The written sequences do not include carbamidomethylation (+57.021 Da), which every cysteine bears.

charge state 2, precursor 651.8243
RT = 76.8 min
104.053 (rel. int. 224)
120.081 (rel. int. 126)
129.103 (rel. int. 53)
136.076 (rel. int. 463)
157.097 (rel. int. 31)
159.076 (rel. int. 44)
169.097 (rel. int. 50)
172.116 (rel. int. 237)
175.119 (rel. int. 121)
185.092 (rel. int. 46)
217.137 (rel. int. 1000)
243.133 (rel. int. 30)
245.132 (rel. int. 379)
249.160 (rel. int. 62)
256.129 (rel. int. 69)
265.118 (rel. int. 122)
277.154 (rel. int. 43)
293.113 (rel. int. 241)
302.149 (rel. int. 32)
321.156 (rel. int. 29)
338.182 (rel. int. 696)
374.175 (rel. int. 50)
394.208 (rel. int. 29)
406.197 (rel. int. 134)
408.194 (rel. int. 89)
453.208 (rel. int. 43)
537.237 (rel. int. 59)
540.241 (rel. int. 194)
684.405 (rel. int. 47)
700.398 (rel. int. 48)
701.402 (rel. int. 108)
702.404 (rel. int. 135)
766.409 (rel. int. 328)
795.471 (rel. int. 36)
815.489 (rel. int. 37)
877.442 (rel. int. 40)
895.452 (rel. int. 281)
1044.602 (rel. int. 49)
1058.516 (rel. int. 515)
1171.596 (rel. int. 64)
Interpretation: MLYELLSDYR (0.99)
Elemental formula: C59H91N13O18S | Calculated monoisotopic mass: 1301.6326 Da | Precursor error: +1.1 ppm | Intensity explained: 81% | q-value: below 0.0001 | Protein's organism: Myxococcus xanthus | Residues whose order the peaks leave open: none
Annotated peaks:
104.053 (rel. int. 224) imm M
120.081 (rel. int. 126) unknown
129.103 (rel. int. 53) unknown
136.076 (rel. int. 463) imm Y
157.097 (rel. int. 31) unknown
159.076 (rel. int. 44) unknown
169.097 (rel. int. 50) unknown
172.116 (rel. int. 237) unknown
175.119 (rel. int. 121) y1+
185.092 (rel. int. 46) unknown
217.137 (rel. int. 1000) a2+
243.133 (rel. int. 30) internal-EL
245.132 (rel. int. 379) b2+
249.160 (rel. int. 62) internal-LY-CO
256.129 (rel. int. 69) unknown
265.118 (rel. int. 122) internal-YE-CO
277.154 (rel. int. 43) internal-LY
293.113 (rel. int. 241) internal-YE
302.149 (rel. int. 32) unknown
321.156 (rel. int. 29) y2-NH3+
338.182 (rel. int. 696) y2+
374.175 (rel. int. 50) unknown
394.208 (rel. int. 29) unknown
406.197 (rel. int. 134) internal-LYE
408.194 (rel. int. 89) b3+
453.208 (rel. int. 43) y3+
537.237 (rel. int. 59) b4+
540.241 (rel. int. 194) y4+
684.405 (rel. int. 47) unknown
700.398 (rel. int. 48) unknown
701.402 (rel. int. 108) unknown
702.404 (rel. int. 135) unknown
766.409 (rel. int. 328) y6+
795.471 (rel. int. 36) unknown
815.489 (rel. int. 37) unknown
877.442 (rel. int. 40) y7-H2O+
895.452 (rel. int. 281) y7+
1044.602 (rel. int. 49) unknown
1058.516 (rel. int. 515) y8+
1171.596 (rel. int. 64) y9+

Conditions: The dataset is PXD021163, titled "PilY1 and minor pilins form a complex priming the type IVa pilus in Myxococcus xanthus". Species of origin: Myxococcus xanthus DK 1622. Proteolytic enzyme: trypsin. Mass spectrometer used: Q Exactive.